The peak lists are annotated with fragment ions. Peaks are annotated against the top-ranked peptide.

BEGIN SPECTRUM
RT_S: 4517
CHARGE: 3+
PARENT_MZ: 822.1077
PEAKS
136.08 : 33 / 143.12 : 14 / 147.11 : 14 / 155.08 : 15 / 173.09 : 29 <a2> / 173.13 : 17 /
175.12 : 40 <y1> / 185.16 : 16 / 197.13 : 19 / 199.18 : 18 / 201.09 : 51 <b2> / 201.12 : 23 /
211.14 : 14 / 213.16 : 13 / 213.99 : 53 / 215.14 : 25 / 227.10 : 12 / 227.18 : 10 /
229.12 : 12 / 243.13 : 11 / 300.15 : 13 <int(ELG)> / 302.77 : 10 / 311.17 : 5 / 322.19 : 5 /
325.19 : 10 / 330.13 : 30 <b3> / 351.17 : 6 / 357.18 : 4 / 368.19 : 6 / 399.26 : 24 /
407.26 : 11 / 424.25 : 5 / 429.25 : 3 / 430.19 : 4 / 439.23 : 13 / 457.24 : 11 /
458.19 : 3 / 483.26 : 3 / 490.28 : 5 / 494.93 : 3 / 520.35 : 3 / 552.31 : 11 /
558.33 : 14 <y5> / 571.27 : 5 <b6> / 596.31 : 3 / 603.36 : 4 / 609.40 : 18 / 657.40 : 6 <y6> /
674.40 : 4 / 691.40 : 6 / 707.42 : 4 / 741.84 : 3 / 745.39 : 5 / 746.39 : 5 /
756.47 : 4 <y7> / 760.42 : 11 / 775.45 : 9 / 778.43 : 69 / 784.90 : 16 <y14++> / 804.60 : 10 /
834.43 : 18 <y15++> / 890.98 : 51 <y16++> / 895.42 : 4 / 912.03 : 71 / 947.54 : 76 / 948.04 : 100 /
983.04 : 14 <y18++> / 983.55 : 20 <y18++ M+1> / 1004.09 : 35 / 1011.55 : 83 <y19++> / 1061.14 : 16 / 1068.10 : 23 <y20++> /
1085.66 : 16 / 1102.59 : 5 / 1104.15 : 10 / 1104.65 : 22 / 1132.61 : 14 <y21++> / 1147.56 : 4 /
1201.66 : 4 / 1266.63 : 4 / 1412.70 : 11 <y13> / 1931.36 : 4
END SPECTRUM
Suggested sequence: AEELGAIIVRPEEGEDVVAAIQR
Posterior probability: 0.99
Modified residues: none | Elemental formula: C106H178N30O37 | Explained intensity: 31% | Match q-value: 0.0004 | Precursor neutral mass: 2463.301 Da | Residues whose order the peaks leave open: A1-E2, P11-D16, A19-Q22

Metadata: Proteins were cut into peptides with trypsin. Spectra were acquired on Q Exactive.